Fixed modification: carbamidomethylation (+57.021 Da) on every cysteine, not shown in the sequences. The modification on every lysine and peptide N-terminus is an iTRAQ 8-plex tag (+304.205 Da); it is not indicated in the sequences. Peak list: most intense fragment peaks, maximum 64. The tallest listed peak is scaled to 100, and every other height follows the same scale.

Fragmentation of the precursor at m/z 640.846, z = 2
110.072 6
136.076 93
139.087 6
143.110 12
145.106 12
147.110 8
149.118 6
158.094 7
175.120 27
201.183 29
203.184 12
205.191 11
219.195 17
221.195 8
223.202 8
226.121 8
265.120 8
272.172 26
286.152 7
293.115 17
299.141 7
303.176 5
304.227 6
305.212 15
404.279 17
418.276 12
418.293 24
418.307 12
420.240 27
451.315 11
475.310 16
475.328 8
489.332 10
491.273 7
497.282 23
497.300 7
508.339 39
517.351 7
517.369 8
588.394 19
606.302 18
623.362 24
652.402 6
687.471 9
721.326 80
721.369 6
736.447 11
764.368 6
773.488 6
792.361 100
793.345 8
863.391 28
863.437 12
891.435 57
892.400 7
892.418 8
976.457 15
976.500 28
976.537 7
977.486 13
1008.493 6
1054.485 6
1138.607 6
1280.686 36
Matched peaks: Imm-Y = 136.076, y1-NH3 = 158.094, y1 = 175.120, y2-NH3 = 286.152, y2 = 303.176, cleaved tag = 305.212, b1 = 418.293, b2 = 489.332, b3 = 652.402, y5 = 792.361, y6 = 863.391, precursor = 1280.686
Leading candidate: LAYYYQR (0.98)
PTMs: only the fixed ones
Molecular formula: C54[13C]7H89N14[15N]O15
Cleavages seen: 5 of 6
Protein match: Signal recognition particle 54 kDa protein (SRP54, A0ABI7X0U8)
Protein's organism: Felis catus
Residues the ladder does not order: none

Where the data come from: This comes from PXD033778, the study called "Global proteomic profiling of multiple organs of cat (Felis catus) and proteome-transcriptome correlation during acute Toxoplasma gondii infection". Species sampled: Felis catus. Sample conditions: time: 7 days post-infection. Cleavage enzyme: trypsin. Instrument for these spectra: TripleTOF 5600.